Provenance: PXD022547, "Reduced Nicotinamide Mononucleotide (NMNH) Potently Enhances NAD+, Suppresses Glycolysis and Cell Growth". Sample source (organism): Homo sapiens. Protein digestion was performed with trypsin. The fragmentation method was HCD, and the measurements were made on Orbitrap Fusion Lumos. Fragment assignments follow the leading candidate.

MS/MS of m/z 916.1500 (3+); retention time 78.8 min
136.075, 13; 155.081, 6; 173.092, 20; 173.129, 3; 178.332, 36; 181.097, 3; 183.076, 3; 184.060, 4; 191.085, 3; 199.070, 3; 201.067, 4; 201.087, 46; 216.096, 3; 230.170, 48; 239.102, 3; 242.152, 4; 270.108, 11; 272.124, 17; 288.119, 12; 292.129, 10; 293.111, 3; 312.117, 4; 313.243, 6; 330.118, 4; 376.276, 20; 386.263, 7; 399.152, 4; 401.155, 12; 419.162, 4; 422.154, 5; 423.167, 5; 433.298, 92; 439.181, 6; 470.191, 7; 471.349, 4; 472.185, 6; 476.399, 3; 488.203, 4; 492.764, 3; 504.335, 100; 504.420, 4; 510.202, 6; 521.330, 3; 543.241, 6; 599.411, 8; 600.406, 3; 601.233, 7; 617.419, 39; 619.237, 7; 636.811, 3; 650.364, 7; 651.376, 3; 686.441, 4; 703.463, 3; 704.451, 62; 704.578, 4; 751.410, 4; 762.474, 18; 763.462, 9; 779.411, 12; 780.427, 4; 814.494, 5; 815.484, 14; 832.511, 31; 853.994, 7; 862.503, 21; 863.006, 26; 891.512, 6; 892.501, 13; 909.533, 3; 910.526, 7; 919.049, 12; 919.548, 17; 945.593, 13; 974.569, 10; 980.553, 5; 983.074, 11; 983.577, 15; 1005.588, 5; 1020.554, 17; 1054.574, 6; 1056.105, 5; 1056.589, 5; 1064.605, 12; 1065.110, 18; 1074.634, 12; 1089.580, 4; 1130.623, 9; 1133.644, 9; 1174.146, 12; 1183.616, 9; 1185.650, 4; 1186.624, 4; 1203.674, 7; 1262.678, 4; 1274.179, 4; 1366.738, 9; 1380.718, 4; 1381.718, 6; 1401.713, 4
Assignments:
mz,ion
504.34,y3
433.30,y2
704.45,y5
230.17,whole tag
201.09,b2
617.42,y4
832.51,y6
863.01,y11++ isotope
862.50,y11++
173.09,a2
376.28,y1
1065.11,y14++ isotope
762.47,int. YQIK(tmt)
272.12,b3
919.55,y12++ isotope
983.58,y13++ isotope
815.48,y6-NH3
945.59,y7
136.08,imm. Y
779.41,int. K(tmt)YEE
919.05,y12++
288.12,int. AES
1064.61,y14++
1074.63,y8
270.11,int. AES-H2O
983.07,y13++
974.57,y13-NH3++
292.13,int. YQ
1366.74,y10
599.41,y4-H2O
1203.67,y9
619.24,b6
601.23,b6-H2O
470.19,b5-H2O
910.53,y12-NH3++
853.99,y11-NH3++
510.20,int. SMYQ
422.15,int. YEE
814.49,y6-H2O
1056.11,y14-NH3++
423.17,int. MYQ
419.16,int. AESM
686.44,y5-H2O
488.20,b5
1380.72,b10
242.15,int. QI
471.35,int. IK(tmt)
521.33,int. K(tmt)Y
216.10,int. QS
293.11,int. YE
183.08,b2-H2O
Proposed sequence: AEAESMYQIK(tmt)YEELQSLAGK(tmt)
Confidence in the match: 99%
Mods: a TMT 6/10/11-plex tag on K10 and a TMT 6/10/11-plex tag on K20 | Precursor error: -0.7 ppm | Intensity explained: 74% | Bond coverage: 17 of 19 | Species: Homo sapiens | Neutral mass: 2745.428 Da | Order taken from the database: A1-E2, E4-S5